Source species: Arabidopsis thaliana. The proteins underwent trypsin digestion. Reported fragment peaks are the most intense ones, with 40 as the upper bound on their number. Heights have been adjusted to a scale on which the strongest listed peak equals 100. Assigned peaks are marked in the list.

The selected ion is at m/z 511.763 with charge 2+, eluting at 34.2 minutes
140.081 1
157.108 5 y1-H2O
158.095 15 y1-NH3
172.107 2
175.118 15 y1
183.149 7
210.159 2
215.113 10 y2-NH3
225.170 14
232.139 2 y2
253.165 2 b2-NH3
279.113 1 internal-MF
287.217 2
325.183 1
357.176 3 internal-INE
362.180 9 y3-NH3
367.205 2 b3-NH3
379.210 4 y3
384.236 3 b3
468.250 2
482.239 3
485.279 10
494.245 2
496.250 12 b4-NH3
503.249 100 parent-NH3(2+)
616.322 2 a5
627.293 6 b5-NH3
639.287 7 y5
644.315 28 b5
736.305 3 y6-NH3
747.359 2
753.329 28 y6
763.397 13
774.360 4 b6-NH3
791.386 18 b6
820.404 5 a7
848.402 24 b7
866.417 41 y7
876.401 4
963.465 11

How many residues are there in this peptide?
The peptide has 8 residues.

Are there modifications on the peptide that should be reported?
No, none.

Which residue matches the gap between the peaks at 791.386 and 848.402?
A gap of 57.016 fits glycine (G), residue mass 57.021.

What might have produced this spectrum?
RINEMFGR, probability 99%

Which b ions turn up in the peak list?
b3, b5, b6 and b7.

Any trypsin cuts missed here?
1 found, after R1.